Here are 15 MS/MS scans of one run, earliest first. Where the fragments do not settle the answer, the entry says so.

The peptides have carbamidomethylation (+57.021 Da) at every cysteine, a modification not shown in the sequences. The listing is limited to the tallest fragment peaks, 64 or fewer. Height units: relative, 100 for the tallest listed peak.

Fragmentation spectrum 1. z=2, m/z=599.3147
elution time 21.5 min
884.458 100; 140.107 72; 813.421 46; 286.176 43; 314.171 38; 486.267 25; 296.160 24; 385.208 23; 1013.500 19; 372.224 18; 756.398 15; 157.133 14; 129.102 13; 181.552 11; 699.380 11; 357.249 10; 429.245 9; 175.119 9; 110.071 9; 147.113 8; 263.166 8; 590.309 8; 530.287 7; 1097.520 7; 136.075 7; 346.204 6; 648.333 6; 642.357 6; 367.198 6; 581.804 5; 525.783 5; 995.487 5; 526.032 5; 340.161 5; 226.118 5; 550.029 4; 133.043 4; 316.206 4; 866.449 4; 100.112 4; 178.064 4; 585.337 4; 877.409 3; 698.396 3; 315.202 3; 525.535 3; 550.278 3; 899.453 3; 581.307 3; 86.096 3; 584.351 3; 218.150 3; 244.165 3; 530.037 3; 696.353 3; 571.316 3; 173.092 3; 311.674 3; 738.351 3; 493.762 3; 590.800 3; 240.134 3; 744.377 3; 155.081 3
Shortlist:
1. K[Propionyl]EAGGGGVGGPGAK, 0.90
Modified residues: propionylation on K1
Theoretical neutral mass: 1196.6150 Da
Intensity explained: 64%
Assignments:
mz,ion
129.102,y1-H2O+
147.113,y1+
155.081,int GP
157.133,a1+
218.150,y2+
226.118,int PGA
286.176,a2+
296.160,b2-H2O+
314.171,b2+
367.198,b3-H2O+
372.224,y4+
385.208,b3+
429.245,y5+
486.267,y6+
585.337,y7+
590.309,parent-H2O++
590.800,parent-NH3++
642.357,y8+
699.380,y9+
756.398,y10+
813.421,y11+
884.458,y12+
995.487,y13-H2O+
1013.500,y13+

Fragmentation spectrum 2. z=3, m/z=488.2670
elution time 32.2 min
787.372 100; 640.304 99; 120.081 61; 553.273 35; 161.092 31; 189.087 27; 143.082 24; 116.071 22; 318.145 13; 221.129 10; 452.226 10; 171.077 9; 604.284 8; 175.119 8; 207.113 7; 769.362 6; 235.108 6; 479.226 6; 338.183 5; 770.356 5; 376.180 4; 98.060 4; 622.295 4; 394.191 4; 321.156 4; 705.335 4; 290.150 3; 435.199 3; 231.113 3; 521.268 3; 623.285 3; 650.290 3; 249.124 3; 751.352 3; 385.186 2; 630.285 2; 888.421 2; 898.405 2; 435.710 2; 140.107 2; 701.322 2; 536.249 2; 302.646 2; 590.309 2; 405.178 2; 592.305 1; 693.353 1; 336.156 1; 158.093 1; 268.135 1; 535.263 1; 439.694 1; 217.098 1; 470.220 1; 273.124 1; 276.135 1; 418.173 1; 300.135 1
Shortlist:
1. K[Propionyl]KDLTQTASSTAR, 0.35
Assignments:
mz,ion
158.093,y1-NH3+
175.119,y1+
521.268,y5+
592.305,y6+
693.353,y7+

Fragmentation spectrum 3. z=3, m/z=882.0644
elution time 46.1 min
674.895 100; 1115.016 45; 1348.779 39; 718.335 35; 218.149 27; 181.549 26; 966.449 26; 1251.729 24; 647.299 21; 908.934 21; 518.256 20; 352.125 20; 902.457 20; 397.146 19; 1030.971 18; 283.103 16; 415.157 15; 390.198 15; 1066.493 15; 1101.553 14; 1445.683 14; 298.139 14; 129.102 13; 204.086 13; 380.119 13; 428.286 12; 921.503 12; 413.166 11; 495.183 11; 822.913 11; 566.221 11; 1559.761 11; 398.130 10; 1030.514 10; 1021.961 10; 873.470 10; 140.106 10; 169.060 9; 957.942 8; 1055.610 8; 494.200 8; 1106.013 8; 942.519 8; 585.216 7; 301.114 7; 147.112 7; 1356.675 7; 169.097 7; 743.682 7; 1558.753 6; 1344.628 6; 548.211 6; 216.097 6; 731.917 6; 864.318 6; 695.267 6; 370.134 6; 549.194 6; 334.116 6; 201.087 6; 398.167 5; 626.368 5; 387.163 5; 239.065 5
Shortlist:
1. EGNNPAEN[Deamidated]GDAKTDQAQK[Propionyl]AEGAGDAK isolated at M+1, 0.90
Modified residues: deamidation on N8 and propionylation on K18
Theoretical neutral mass: 2642.1692 Da
Intensity explained: 58%
Assignments:
mz,ion
129.102,y1-H2O+
147.112,y1+
169.060,b2-H2O+
169.097,int PA
201.087,int AE
218.149,y2+
283.103,b3-H2O+
298.139,int PAE
301.114,b3+
387.163,a4+
390.198,y4+
397.146,b4-H2O+
398.130,b4-NH3+
413.166,int PAEN[Deamidated]
415.157,b4+
494.200,b5-H2O+
495.183,b5-NH3+
518.256,y6+
566.221,b6-NH3+
585.216,int PAEN[Deamidated]GD
647.299,y7+
695.267,b7-NH3+
718.335,y8+
822.913,y16++
902.457,y9+
908.934,y18++
957.942,y19-NH3++
966.449,y19++
1021.961,y20-H2O++
1030.514,y10+
1030.971,y20++
1066.493,y21++
1101.553,y11+
1106.013,y22-H2O++
1115.016,y22++
1344.628,y13+
1445.683,y14+

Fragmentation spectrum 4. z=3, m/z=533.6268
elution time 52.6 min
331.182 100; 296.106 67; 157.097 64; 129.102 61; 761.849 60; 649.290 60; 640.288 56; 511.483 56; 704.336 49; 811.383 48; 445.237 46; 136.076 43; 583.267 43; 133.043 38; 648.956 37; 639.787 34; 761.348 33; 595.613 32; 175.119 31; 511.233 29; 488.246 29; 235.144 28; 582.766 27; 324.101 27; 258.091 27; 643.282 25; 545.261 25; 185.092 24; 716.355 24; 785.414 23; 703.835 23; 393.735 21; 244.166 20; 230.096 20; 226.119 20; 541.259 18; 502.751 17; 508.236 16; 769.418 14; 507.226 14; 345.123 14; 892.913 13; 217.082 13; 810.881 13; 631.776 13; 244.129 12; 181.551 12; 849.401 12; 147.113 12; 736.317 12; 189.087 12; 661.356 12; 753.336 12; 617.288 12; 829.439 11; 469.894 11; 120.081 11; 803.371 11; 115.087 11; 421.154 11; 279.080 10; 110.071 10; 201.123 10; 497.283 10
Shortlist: none found

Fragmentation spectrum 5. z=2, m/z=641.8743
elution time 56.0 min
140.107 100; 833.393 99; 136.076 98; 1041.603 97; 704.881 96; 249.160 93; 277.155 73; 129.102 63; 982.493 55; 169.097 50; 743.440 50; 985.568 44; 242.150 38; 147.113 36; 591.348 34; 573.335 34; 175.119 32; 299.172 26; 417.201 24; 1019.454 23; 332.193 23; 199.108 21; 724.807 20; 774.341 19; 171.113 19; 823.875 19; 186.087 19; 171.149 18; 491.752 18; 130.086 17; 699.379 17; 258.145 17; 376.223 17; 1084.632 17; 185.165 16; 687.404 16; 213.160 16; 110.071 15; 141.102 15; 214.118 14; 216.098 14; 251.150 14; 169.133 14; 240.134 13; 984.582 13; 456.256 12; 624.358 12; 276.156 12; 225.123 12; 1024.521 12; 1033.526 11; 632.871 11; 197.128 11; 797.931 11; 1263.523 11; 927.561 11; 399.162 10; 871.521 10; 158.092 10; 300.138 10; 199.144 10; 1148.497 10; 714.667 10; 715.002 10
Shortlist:
1. TPVNK[Propionyl]K[Propionyl]NIEK, 0.40
Assignments:
mz,ion
129.102,y1-H2O+
130.086,y1-NH3+
147.113,y1+
171.113,a2+
199.108,b2+
258.145,y2-H2O+
276.156,y2+
591.348,y9++
632.871,parent-H2O++
687.404,y5+
871.521,y6+
985.568,y7+
1084.632,y8+

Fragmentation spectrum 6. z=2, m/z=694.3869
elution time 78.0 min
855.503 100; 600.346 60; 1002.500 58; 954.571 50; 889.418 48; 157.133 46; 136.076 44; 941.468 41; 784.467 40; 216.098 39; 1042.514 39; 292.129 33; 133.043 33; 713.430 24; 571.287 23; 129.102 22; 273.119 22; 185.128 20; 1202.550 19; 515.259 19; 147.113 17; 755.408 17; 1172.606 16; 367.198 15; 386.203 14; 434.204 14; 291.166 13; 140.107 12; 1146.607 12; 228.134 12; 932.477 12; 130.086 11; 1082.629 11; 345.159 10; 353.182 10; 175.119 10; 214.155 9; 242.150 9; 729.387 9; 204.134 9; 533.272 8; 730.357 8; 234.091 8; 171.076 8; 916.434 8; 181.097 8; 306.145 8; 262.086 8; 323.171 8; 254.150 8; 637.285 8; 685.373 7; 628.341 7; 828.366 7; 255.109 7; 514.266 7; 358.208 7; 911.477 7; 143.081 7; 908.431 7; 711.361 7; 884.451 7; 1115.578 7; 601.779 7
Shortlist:
1. AAYQVAALPK[Propionyl]GSR, 0.90
Modified residues: propionylation on K10
Theoretical neutral mass: 1386.7619 Da
Intensity explained: 34%
Assignments:
mz,ion
136.076,immonium Y
143.081,b2+
175.119,y1+
242.150,int VAA
306.145,b3+
434.204,b4+
515.259,b5-H2O+
533.272,b5+
600.346,y5+
713.430,y6+
784.467,y7+
855.503,y8+
954.571,y9+
1082.629,y10+

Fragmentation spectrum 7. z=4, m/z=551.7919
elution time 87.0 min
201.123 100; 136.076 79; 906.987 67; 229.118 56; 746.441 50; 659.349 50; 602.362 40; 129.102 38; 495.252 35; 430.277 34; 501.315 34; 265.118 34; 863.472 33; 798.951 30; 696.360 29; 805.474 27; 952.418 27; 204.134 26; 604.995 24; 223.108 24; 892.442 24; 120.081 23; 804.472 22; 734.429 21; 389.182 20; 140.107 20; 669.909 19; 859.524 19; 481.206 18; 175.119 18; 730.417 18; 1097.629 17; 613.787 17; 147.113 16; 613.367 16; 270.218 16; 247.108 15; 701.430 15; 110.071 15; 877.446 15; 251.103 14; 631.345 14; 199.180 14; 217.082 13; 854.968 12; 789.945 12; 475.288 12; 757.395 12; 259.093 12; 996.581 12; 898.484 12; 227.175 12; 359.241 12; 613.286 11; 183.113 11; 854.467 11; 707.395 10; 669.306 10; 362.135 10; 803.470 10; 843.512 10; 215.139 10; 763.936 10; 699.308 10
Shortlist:
1. VEYSEEELKTHISK[Propionyl]GTLGK, 0.85
Modified residues: propionylation on K14
Theoretical neutral mass: 2203.1372 Da
Intensity explained: 56%
Assignments:
mz,ion
110.071,immonium H
129.102,y1-H2O+
136.076,immonium Y
147.113,y1+
201.123,a2+
204.134,y2+
215.139,int TL
217.082,int SE
223.108,int YS-CO
229.118,b2+
251.103,int YS
259.093,int EE
475.288,y5+
604.995,y16+++
613.367,y11++
659.349,y17+++
669.909,y12++
734.429,y13++
746.441,y7+
789.945,y14-H2O++
798.951,y14++
854.467,y15-H2O++
854.968,y15-H2O++ M+1
859.524,y8+
863.472,y15++
898.484,y16-NH3++
906.987,y16++
996.581,y9+
1097.629,y10+

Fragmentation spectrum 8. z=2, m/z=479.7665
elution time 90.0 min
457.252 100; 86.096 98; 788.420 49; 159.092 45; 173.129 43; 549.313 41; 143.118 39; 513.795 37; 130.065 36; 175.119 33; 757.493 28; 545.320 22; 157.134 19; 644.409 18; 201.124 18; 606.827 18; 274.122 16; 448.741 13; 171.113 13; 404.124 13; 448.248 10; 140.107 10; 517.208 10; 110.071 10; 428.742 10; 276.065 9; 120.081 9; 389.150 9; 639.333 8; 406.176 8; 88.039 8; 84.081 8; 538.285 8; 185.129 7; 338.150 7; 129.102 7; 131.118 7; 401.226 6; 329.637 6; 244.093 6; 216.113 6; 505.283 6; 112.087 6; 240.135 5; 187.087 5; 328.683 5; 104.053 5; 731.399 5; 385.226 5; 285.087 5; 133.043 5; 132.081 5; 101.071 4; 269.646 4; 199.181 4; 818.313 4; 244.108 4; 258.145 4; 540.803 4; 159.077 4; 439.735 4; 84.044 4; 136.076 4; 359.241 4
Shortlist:
1. AVGWWK[Propionyl]R, 0.90
Modified residues: propionylation on K6
Theoretical neutral mass: 957.5185 Da
Intensity explained: 22%
Assignments:
mz,ion
112.087,immonium R-NH3
143.118,a2+
159.092,immonium W
171.113,b2+
175.119,y1+
359.241,y2+
545.320,y3+
731.399,y4+
788.420,y5+

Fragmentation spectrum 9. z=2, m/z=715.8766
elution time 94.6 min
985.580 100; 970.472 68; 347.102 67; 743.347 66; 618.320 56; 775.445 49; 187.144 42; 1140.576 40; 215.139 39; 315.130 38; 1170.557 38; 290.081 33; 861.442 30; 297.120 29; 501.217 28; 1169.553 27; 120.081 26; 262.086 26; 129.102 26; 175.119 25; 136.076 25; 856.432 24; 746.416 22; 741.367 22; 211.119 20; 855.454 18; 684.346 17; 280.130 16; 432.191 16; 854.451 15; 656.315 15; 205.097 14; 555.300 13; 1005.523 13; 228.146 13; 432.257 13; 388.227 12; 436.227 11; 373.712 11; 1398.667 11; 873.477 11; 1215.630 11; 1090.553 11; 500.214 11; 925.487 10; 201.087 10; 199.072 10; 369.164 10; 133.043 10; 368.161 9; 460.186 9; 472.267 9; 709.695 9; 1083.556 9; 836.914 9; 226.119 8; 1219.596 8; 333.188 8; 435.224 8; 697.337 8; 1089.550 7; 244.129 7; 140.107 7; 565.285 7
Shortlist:
1. EANMPLPGYK[Propionyl]VR, 0.40
Assignments:
mz,ion
136.076,immonium Y
175.119,y1+
201.087,b2+
297.120,b3-H2O+
315.130,b3+
388.227,y6++
775.445,y6+
985.580,y8+

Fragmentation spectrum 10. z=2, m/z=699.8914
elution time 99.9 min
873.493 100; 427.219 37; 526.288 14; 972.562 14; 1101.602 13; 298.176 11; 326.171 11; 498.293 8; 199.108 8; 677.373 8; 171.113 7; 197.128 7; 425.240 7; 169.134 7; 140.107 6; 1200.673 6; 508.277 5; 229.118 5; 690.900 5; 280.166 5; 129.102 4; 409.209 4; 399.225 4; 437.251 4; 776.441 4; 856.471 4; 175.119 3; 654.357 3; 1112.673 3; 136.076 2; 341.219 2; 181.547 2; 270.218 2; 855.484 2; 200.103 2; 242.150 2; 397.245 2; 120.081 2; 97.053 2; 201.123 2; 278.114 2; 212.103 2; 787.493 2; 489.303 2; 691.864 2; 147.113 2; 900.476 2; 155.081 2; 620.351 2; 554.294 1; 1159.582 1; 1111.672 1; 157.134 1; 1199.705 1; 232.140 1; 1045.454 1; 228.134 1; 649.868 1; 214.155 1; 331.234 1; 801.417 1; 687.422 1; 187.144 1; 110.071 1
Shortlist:
1. TPVEVPVGGFK[Propionyl]GR, 0.90
Modified residues: propionylation on K11
Theoretical neutral mass: 1397.7667 Da
Intensity explained: 82%
Assignments:
mz,ion
120.081,immonium F
169.134,int PV-CO
171.113,a2+
175.119,y1+
197.128,int PV
199.108,b2+
201.123,int VE-CO
214.155,int K[Propionyl]G-CO
229.118,int VE
232.140,y2+
242.150,int K[Propionyl]G
280.166,b3-H2O+
298.176,b3+
326.171,int PVE
399.225,a4+
409.209,b4-H2O+
425.240,int PVEV
427.219,b4+
437.251,y8++
498.293,a5+
508.277,b5-H2O+
526.288,b5+
620.351,y5+
677.373,y6+
776.441,y7+
856.471,y8-NH3+
873.493,y8+
972.562,y9+
1101.602,y10+
1200.673,y11+

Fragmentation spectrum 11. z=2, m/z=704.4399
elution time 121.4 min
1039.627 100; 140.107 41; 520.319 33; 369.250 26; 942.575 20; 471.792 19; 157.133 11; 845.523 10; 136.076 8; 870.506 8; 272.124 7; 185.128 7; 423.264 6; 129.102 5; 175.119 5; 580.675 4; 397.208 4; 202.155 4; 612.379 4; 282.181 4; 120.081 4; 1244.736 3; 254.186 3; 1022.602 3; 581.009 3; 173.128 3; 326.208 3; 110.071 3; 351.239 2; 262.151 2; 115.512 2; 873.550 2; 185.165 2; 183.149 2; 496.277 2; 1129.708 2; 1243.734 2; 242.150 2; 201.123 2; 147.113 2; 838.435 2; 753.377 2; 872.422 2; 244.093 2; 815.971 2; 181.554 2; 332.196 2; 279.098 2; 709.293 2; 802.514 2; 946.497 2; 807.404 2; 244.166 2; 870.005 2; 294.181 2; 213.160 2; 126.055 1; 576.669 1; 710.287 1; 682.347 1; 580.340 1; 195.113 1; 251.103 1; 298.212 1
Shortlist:
1. ALK[Propionyl]PPPIK[Propionyl]LYR, 0.90
Modified residues: propionylation on K3 and propionylation on K8
Theoretical neutral mass: 1406.8650 Da
Intensity explained: 63%
Assignments:
mz,ion
136.076,immonium Y
157.133,a2+
175.119,y1+
185.128,b2+
195.113,int PP
282.181,b5++
298.212,int LK[Propionyl]
351.239,b3-H2O+
369.250,b3+
423.264,y6++
471.792,y7++
520.319,y8++
612.379,y9++
845.523,y6+
942.575,y7+
1022.602,y8-NH3+
1039.627,y8+

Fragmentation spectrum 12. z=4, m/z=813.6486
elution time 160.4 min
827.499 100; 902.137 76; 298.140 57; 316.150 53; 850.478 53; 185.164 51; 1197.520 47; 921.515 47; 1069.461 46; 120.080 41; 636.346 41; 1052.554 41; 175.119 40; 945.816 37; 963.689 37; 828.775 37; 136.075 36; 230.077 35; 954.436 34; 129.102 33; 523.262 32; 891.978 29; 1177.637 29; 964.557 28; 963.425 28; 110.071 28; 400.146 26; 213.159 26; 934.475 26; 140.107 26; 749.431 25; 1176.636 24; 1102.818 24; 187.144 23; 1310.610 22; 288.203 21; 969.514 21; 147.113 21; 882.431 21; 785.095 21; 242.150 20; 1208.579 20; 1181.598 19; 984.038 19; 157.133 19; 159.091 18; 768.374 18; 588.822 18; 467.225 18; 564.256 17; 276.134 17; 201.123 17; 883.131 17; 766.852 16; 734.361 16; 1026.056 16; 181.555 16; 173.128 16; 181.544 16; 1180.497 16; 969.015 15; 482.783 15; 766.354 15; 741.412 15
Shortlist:
1. K[Propionyl]EHPDRFIECYIAEQNMVSIAVGCATR isolated at M+1, 0.30
2. [Propionyl]-KEHPDRFIECYIAEQNMVSIAVGCATR isolated at M+1, 0.05
Too few site-determining ions to place the modification firmly.
Assignments for the leading candidate:
mz,ion
110.071,immonium H
120.080,immonium F
136.075,immonium Y
157.133,a1+
175.119,y1+
564.256,y5+
734.361,y7+
766.354,b11++
766.852,b11++ M+1
768.374,y14++
934.475,y9+

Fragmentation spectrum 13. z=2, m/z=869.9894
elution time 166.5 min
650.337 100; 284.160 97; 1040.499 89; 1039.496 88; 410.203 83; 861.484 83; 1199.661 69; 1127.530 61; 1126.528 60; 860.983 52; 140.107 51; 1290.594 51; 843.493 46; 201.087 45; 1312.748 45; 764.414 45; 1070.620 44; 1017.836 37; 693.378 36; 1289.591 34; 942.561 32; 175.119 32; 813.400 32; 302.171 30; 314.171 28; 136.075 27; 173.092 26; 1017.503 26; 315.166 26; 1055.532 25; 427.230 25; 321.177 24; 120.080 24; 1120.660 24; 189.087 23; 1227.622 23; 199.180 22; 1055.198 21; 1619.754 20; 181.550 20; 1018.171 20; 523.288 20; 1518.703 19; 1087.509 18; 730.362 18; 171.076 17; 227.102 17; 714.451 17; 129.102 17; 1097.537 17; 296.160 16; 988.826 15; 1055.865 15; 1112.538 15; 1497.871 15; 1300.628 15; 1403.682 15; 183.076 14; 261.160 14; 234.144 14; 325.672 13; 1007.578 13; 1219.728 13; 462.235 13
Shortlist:
1. QNK[Propionyl]LEQVEK[Propionyl]ELLR, 0.85
Modified residues: propionylation on K3 and propionylation on K9
Theoretical neutral mass: 1737.9625 Da
Intensity explained: 26%
Assignments:
mz,ion
175.119,y1+
410.203,b3-NH3+
427.230,b3+
523.288,b4-NH3+
714.451,y5+
843.493,y6+
860.983,parent-H2O++
861.484,parent-H2O++ M+1
942.561,y7+
1070.620,y8+
1199.661,y9+
1312.748,y10+

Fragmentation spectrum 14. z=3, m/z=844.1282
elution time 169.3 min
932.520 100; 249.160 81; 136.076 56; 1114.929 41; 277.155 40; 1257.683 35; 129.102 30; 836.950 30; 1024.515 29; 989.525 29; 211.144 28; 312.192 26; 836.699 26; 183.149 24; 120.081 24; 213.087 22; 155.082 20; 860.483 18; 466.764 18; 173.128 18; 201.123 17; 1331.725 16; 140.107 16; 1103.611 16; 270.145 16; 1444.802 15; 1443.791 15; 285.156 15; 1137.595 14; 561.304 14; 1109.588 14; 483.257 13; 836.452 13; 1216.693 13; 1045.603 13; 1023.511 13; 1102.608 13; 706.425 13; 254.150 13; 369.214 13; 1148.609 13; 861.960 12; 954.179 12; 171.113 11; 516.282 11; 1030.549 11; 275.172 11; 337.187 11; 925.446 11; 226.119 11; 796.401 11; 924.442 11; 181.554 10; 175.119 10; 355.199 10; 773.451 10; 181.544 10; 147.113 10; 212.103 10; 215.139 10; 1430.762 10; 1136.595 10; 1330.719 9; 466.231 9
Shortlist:
1. SLSVLSSSTIIANPDIPEAYK[Propionyl]LR, 0.40
Assignments:
mz,ion
136.076,immonium Y
173.128,a2+
175.119,y1+
201.123,b2+
270.145,b3-H2O+
369.214,b4-H2O+
466.764,y7++
706.425,y5+
932.520,y7+
1045.603,y8+
1257.683,y10+

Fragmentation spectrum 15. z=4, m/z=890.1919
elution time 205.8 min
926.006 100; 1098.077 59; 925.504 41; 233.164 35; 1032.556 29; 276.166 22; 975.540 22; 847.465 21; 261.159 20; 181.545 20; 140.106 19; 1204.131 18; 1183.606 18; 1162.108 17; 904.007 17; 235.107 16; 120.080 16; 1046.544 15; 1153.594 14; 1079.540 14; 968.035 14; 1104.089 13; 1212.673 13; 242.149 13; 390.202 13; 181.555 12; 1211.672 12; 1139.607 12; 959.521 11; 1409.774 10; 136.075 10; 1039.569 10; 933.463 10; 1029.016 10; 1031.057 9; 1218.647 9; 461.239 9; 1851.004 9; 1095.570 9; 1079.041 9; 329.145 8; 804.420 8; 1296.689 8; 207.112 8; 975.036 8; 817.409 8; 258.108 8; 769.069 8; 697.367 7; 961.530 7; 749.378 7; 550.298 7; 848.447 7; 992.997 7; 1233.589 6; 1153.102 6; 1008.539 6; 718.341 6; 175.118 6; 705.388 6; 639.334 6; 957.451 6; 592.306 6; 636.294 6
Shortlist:
1. EHGLIFMETSAK[Propionyl]TASNVEEAFINTAKEIYEK isolated at M+1, 0.35
Assignments:
mz,ion
120.080,immonium F
136.075,immonium Y
550.298,b5+
697.367,b6+
957.451,b8+
992.997,y17++
1079.041,y19++
1079.540,y19++ M+1
1095.570,y9+

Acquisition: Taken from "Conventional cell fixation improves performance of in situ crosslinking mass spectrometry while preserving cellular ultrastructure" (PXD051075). Organisms in this study: Escherichia coli and Homo sapiens. Experimental condition: strain: A549; material: cells; treatment: no fixation; dose: 1 mM labeling reagent; time: 30 min labeling; medium: Ham's F-12K with 10% FBS. Digestion protease: trypsin. Instrument used: Orbitrap Eclipse. Fragmentation used: HCD.